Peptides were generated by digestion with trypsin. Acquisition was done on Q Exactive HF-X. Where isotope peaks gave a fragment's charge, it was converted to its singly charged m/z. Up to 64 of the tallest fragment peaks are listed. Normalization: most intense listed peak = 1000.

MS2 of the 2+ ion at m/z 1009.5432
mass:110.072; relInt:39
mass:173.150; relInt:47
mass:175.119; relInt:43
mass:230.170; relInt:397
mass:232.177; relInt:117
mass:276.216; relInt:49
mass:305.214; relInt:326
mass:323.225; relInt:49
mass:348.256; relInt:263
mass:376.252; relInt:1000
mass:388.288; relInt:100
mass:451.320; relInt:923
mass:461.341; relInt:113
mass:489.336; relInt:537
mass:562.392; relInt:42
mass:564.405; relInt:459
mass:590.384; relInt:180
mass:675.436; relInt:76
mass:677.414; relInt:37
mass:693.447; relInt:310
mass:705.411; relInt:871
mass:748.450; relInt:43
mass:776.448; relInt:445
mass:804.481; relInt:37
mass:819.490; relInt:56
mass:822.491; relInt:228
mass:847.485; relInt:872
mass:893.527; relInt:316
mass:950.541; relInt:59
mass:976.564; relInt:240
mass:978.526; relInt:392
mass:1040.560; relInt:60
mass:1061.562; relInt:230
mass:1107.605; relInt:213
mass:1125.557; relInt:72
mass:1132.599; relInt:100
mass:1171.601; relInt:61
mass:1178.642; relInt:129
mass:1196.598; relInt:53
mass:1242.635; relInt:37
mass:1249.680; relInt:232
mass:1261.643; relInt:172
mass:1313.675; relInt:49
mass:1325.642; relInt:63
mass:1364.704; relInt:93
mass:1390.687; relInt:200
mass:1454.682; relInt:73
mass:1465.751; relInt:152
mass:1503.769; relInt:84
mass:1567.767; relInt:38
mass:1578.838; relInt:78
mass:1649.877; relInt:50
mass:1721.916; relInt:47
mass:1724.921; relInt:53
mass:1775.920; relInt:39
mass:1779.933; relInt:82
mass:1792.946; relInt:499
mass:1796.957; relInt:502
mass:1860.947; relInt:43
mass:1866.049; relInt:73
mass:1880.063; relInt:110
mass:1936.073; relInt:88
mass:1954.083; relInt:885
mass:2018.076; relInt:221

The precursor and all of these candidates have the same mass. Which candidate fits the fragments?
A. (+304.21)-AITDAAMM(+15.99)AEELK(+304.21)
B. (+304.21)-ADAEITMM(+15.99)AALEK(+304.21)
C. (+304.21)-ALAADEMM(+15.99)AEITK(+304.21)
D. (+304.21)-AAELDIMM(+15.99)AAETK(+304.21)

Answer: A, (+304.21)-AITDAAMM(+15.99)AEELK(+304.21). b and y ion matches: 21 for A, 5 for B, 4 for C and 3 for D.

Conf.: confident, 99%
Assigned peaks: {"451.32": "y1", "564.41": "y2", "693.45": "y3", "822.49": "y4", "893.53": "y5", "1040.56": "y6", "1171.60": "y7", "1242.64": "y8", "1313.68": "y9", "376.25": "b1", "489.34": "b2", "590.38": "b3", "705.41": "b4", "776.45": "b5", "847.49": "b6", "978.53": "b7", "1125.56": "b8", "1196.60": "b9", "1325.64": "b10", "1454.68": "b11", "1567.77": "b12", "675.44": "y3-H2O", "804.48": "y4-H2O", "976.56": "y6-CH4SO", "1107.61": "y7-CH4SO", "1178.64": "y8-CH4SO", "1249.68": "y9-CH4SO", "1364.70": "y10-CH4SO", "1465.75": "y11-CH4SO", "1578.84": "y12-CH4SO", "1061.56": "b8-CH4SO", "1132.60": "b9-CH4SO", "1261.64": "b10-CH4SO", "1390.69": "b11-CH4SO", "1503.77": "b12-CH4SO", "348.26": "a1", "461.34": "a2", "562.39": "a3", "677.41": "a4", "748.45": "a5", "819.49": "a6", "2018.08": "precursor", "305.21": "tag ion"}